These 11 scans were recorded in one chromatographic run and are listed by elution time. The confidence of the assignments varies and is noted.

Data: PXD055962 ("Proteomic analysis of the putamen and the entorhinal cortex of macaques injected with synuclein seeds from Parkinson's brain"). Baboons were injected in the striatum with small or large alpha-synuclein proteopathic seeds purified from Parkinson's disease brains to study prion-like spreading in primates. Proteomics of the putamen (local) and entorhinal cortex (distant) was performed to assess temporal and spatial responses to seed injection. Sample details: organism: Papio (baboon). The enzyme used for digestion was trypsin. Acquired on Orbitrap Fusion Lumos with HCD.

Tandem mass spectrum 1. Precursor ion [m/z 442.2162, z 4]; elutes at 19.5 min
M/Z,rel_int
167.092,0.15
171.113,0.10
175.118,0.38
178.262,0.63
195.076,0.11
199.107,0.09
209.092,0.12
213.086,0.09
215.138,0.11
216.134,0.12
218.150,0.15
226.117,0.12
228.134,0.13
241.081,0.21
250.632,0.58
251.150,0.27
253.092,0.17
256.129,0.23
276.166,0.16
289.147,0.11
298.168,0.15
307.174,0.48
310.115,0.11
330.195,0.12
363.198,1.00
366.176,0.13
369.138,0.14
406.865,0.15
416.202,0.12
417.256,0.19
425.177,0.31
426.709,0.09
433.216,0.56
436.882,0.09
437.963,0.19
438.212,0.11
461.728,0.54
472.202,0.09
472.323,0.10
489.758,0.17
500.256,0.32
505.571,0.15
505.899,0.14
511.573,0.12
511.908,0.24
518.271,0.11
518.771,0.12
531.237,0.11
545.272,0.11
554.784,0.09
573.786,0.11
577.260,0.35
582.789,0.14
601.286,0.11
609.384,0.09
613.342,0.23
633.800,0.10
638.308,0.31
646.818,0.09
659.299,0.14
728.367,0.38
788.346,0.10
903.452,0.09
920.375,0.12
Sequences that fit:
1. SKEE[+57.0215]QELHDIHSTR (doubtful)
2. SKE[+57.0215]EQELHDIHSTR (doubtful)
3. SK[+57.0215]EEQELHDIHSTR (doubtful)
4. [+57.0215]-SKEEQELHDIHSTR (doubtful)
Too few site-determining ions to place the modification firmly.
Peak identities (top candidate): 175.118: y1; 199.107: b2-NH3; 216.134: b2; 250.632: y4++; 251.150: int(LH); 253.092: int(HD); 276.166: y2; 289.147: y7+++; 298.168: y5-H2O++; 307.174: y5++; 363.198: y3; 366.176: int(LHD); 433.216: y7++; 437.963: parent-NH3++++; 438.212: parent-NH3++++ 13C; 489.758: y8++; 500.256: y4; 531.237: b4; 545.272: y9-H2O++; 577.260: b9++; 613.342: y5; 633.800: b10++; 659.299: b5; 728.367: y6; 788.346: b6

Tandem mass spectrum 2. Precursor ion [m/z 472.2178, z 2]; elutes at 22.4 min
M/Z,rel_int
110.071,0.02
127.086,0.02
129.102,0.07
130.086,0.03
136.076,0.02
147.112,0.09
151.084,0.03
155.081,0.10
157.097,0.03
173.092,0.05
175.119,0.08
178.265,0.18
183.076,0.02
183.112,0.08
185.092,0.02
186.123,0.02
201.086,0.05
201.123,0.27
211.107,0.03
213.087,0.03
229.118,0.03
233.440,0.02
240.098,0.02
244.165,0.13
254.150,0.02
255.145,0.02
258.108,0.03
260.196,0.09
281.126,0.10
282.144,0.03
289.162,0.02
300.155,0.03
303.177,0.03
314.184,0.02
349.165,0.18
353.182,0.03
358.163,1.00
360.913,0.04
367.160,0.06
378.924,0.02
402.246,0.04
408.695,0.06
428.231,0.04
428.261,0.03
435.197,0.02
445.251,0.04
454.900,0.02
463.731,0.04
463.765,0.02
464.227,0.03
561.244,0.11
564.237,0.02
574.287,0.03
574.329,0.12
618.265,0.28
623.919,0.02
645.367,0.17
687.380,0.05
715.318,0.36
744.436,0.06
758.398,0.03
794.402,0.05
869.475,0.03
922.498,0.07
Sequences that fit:
1. EVPGPDC[+71.0371]R (leaning)
Peak identities: 127.086: int(PG-CO); 155.081: int(PG); 175.119: y1; 185.092: int(PD-CO); 201.123: a2; 211.107: b2-H2O; 213.087: int(PD); 229.118: b2; 254.150: int(VPG); 281.126: y4++; 349.165: y2; 358.163: y6++; 367.160: int(PGPD); 561.244: y4; 618.265: y5; 715.318: y6

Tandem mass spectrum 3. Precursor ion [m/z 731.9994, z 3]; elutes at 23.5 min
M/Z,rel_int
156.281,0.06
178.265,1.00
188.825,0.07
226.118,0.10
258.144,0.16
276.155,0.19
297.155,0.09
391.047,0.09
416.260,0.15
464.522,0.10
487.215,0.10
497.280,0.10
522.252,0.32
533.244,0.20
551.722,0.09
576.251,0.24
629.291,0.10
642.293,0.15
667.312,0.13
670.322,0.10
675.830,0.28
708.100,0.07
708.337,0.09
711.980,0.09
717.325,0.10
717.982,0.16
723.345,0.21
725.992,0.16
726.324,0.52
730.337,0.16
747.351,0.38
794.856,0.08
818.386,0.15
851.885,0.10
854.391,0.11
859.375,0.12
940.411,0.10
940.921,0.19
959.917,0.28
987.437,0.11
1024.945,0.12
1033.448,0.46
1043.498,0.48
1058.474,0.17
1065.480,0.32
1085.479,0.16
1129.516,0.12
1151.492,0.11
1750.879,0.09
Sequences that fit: not identified

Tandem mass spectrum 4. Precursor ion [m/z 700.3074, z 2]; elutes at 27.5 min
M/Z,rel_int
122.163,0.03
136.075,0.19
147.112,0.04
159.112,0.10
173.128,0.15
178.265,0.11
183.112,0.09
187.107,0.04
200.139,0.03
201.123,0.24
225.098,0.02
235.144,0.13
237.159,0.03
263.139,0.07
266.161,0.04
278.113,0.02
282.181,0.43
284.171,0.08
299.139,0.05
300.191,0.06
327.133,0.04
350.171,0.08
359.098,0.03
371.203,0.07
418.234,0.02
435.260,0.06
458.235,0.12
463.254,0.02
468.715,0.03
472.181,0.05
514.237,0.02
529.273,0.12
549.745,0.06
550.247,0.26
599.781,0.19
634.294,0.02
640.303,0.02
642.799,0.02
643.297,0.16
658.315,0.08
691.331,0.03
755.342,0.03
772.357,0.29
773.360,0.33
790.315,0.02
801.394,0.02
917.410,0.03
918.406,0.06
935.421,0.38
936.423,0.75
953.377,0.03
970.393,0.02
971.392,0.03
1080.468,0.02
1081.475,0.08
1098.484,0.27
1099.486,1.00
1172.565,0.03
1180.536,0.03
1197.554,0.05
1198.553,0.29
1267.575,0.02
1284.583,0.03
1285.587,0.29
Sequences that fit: not identified

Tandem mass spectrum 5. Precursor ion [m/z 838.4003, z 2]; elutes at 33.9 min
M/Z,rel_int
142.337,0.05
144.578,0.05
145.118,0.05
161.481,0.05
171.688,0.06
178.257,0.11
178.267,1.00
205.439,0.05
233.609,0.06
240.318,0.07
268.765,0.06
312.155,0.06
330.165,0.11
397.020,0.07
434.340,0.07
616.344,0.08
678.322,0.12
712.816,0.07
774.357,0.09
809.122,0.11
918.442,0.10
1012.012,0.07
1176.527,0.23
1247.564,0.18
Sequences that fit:
1. LTDVAEEC[+71.0371]QNNQLK (tentative)
Peak identities: 312.155: b3-H2O; 330.165: b3; 616.344: y5; 918.442: y7; 1176.527: y9; 1247.564: y10

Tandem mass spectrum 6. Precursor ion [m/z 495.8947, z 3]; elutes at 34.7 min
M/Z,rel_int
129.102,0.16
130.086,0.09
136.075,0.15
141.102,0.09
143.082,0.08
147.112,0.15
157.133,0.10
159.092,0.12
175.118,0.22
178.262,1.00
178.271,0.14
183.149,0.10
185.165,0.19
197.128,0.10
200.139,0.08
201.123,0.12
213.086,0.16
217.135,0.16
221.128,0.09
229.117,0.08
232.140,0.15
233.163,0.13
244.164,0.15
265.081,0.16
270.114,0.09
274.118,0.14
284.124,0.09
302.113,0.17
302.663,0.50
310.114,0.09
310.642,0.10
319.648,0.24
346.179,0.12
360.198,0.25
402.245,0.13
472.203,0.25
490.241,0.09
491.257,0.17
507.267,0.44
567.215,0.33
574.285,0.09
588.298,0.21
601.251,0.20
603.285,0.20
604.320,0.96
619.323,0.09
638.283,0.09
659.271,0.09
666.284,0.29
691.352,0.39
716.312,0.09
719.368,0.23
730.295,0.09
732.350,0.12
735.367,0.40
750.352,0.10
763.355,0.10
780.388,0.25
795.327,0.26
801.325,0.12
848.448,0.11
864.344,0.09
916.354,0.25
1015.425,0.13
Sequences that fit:
1. N[+0.9840]GHQEVESPFQGR (confident)
Calculated mass: 1484.6644 Da | Precursor error: -1.4 ppm | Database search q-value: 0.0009
Peak identities: 175.118: y1; 232.140: y2; 302.663: y5++; 310.114: b3; 346.179: y6++; 360.198: y3; 490.241: y4-NH3; 507.267: y4; 567.215: b5; 604.320: y5; 666.284: b6; 691.352: y6; 795.327: b7; 864.344: b8-H2O

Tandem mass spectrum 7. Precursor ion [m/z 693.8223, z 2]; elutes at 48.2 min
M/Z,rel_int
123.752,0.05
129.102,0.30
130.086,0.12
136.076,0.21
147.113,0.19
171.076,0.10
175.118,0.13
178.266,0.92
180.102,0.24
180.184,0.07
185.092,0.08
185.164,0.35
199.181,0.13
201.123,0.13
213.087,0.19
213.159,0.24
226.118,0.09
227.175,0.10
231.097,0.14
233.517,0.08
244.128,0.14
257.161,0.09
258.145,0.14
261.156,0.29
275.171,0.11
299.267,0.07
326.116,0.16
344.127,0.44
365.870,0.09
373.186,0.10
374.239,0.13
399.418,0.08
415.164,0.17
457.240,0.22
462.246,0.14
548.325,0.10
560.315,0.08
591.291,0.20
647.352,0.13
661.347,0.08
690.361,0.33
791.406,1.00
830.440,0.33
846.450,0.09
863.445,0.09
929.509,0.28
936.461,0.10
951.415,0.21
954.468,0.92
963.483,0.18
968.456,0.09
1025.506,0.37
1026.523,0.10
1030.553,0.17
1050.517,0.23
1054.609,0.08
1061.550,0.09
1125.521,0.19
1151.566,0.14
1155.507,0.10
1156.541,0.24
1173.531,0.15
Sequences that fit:
1. ETMAYTVEC[+71.0371]LR (leaning)
Peak identities: 136.076: imm Y; 175.118: y1; 213.087: b2-H2O; 231.097: b2; 344.127: b3-H2O; 415.164: b4-H2O; 462.246: y3; 591.291: y4; 690.361: y5; 791.406: y6; 936.461: y7-H2O; 954.468: y7; 1025.506: y8; 1156.541: y9

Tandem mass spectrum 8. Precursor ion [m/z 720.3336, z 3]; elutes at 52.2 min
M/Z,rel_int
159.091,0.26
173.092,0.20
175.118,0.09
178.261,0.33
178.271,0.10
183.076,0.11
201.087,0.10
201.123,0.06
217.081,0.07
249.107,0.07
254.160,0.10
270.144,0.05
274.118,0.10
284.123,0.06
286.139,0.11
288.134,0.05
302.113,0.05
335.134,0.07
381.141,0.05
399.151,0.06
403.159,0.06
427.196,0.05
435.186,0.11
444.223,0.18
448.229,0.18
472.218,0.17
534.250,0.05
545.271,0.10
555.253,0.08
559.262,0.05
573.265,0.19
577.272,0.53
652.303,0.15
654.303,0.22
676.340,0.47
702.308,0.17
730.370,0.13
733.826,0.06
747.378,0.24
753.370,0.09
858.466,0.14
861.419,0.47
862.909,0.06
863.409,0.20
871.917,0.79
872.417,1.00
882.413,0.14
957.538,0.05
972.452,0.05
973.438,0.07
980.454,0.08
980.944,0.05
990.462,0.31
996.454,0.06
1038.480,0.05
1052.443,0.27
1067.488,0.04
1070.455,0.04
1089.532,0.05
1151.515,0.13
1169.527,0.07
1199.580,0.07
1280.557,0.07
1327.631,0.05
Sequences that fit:
1. EATDPRPC[+57.0215]E[+14.0157]VENAVESWR (leaning)
2. EATDPR[+14.0157]PC[+57.0215]EVENAVESWR (doubtful)
Too few site-determining ions to place the modification firmly.
Peak identities (top candidate): 159.091: imm W; 173.092: a2; 175.118: y1; 183.076: b2-H2O; 201.087: b2; 217.081: int(TD); 254.160: int(PR); 274.118: int(SW); 284.123: b3-H2O; 399.151: b4-H2O; 403.159: int(ESW); 448.229: y3; 545.271: y9++; 559.262: y4-H2O; 577.272: y4; 652.303: b6-H2O; 654.303: int(PRPC[+57.0215]E[+14.0157]); 676.340: y5; 747.378: y6; 753.370: int(PRPC[+57.0215]E[+14.0157]V); 861.419: y7; 862.909: y14-H2O++; 863.409: y14-NH3++; 871.917: y14++; 872.417: y14++ 13C; 972.452: y8-H2O; 973.438: y8-NH3; 990.462: y8; 1052.443: b9-H2O; 1070.455: b9; 1089.532: y9; 1151.515: b10-H2O; 1169.527: b10; 1280.557: b11-H2O

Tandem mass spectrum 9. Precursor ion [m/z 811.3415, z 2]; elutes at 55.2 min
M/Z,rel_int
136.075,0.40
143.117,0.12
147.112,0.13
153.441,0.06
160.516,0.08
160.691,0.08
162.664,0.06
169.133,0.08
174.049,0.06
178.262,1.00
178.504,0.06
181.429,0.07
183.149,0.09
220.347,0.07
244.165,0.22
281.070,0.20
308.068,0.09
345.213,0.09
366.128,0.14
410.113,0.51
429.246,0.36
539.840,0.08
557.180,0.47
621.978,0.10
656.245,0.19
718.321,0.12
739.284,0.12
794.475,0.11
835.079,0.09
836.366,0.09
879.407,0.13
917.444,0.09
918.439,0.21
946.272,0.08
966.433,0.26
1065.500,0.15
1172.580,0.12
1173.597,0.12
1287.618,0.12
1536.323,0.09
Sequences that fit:
1. C[+39.9949]HEFVTFEC[+57.0215]PGAGK (leaning)
Peak identities: 147.112: y1; 281.070: b2; 410.113: b3; 429.246: y5; 557.180: b4; 656.245: b5; 718.321: y7; 739.284: b6-H2O; 966.433: y9; 1065.500: y10

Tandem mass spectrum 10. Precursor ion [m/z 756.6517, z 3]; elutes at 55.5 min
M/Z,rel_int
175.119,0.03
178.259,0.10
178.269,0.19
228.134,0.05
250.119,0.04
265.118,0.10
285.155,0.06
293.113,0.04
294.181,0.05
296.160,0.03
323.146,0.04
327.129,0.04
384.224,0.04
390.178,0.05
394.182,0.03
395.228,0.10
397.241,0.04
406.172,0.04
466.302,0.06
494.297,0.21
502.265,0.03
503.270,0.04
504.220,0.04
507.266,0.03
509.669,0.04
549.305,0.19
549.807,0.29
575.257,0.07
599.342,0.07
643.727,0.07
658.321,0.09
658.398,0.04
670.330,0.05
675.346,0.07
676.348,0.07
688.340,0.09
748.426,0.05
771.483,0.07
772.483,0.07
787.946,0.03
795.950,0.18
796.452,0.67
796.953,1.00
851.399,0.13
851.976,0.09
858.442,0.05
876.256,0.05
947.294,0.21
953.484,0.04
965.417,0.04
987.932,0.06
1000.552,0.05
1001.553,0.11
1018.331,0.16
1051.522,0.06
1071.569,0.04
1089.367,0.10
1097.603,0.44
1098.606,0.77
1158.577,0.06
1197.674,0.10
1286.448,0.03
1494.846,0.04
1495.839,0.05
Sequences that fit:
1. YEGSGEDGGAAAQSLYIANHAY plus an aluminium ion in place of three protons (+23.958 Da), site not determined (fairly confident)
Peak identities: 265.118: a2; 293.113: b2; 390.178: y3; 504.220: y4; 575.257: y5; 688.340: y6; 851.399: y7; 876.256: b9; 947.294: b10; 1018.331: b11; 1051.522: y9; 1089.367: b12; 1286.448: b14-H2O

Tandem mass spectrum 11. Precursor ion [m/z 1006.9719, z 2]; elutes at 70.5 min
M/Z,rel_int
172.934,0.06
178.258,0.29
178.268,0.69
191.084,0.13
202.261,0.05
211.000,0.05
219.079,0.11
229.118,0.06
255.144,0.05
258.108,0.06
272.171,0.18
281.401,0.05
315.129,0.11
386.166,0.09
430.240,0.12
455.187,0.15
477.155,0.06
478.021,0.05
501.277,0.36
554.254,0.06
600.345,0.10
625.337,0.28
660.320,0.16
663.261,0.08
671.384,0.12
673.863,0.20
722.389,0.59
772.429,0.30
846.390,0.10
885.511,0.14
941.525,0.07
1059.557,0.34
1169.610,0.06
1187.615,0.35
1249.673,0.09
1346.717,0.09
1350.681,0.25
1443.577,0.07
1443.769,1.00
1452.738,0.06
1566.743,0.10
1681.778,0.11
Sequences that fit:
1. SMIDDTYQC[+71.0371]LTAVAGTPR (fairly confident)
Calculated mass: 2011.9343 Da | Precursor error: -2.5 ppm | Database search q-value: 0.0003
Peak identities: 191.084: a2; 219.079: b2; 255.144: y2-NH3; 272.171: y2; 430.240: y4; 501.277: y5; 600.345: y6; 663.261: b6; 671.384: y7; 772.429: y8; 885.511: y9; 1059.557: y10; 1169.610: y11-H2O; 1187.615: y11; 1350.681: y12; 1566.743: y14; 1681.778: y15